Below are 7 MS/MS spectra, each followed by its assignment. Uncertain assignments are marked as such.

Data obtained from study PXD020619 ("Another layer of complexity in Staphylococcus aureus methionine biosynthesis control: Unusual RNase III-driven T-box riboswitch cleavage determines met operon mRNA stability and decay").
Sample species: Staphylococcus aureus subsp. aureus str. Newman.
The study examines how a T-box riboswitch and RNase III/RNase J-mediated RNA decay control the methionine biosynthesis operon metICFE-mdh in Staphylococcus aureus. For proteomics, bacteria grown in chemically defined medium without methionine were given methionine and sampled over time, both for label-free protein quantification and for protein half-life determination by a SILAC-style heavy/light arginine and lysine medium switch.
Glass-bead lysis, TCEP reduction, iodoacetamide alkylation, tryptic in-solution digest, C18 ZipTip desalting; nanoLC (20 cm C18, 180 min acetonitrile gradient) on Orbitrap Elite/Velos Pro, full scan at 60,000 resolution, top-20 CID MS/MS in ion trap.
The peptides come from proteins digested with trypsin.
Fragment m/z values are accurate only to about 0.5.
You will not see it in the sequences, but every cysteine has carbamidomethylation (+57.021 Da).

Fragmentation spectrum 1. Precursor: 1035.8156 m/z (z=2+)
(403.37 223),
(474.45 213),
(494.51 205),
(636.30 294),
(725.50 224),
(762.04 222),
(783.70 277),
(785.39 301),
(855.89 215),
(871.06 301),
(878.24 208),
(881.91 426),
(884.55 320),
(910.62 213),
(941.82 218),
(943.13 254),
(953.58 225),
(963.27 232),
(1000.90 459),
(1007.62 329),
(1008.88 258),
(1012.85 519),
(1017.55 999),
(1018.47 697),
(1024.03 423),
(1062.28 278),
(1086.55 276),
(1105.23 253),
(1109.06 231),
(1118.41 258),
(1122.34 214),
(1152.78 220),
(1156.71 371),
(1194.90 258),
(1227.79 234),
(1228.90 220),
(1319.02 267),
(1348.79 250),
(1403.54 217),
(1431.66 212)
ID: not identified

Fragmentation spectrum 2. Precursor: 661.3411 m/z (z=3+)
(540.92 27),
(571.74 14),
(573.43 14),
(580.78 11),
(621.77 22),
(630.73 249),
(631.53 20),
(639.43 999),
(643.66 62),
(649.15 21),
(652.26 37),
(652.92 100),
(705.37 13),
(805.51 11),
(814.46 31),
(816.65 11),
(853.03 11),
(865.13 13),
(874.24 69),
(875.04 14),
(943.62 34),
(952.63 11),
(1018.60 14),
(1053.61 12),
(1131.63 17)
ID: none found

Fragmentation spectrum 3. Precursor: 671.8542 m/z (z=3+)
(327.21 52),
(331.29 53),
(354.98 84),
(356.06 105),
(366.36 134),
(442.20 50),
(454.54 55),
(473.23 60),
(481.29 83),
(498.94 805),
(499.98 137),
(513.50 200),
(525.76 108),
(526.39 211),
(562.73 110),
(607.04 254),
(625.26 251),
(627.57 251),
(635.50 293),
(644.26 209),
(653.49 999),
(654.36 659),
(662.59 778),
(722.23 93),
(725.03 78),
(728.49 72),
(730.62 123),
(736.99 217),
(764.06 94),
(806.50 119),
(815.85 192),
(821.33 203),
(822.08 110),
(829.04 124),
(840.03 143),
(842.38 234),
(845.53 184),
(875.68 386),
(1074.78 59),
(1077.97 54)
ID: unknown

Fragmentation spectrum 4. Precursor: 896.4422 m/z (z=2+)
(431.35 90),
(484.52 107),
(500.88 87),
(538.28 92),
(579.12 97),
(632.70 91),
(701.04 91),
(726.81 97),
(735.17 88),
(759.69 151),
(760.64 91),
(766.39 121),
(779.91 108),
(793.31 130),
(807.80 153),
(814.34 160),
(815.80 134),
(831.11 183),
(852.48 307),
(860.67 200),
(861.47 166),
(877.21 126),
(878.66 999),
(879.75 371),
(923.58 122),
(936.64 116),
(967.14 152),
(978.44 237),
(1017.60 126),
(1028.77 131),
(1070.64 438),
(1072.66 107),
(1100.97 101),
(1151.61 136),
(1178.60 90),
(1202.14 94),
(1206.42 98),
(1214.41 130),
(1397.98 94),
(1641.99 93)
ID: not identified

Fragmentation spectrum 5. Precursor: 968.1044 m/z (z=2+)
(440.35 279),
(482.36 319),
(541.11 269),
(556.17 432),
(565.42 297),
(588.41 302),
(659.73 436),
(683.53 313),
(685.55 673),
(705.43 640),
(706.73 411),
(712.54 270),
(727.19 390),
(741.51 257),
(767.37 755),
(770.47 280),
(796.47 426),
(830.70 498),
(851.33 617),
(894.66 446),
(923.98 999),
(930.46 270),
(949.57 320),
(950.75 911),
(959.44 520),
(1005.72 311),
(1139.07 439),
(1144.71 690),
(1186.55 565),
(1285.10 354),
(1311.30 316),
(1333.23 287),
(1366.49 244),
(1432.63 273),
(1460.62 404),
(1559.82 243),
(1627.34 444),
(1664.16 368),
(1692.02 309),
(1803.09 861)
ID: unknown

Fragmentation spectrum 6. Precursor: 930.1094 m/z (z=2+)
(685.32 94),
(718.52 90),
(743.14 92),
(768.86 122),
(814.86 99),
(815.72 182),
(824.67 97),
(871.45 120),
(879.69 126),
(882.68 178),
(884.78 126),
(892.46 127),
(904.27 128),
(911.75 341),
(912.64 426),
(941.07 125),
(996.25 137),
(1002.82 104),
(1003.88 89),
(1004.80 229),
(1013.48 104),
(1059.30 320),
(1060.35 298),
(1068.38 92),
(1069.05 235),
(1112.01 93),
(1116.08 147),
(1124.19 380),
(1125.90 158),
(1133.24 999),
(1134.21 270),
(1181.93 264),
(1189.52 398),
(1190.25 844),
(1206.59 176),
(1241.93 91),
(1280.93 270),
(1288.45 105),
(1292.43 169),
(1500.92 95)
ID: unidentified

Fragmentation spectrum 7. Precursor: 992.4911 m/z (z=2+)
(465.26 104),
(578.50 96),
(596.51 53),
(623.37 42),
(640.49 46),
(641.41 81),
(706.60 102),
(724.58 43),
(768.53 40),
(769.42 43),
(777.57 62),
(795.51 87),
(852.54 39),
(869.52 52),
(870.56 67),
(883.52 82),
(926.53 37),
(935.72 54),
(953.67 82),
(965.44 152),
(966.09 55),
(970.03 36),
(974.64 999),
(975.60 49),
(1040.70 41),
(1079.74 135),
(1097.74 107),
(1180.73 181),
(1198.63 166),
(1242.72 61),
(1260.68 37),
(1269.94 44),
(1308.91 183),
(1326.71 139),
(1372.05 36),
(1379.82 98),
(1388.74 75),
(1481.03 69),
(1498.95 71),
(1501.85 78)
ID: no peptide assigned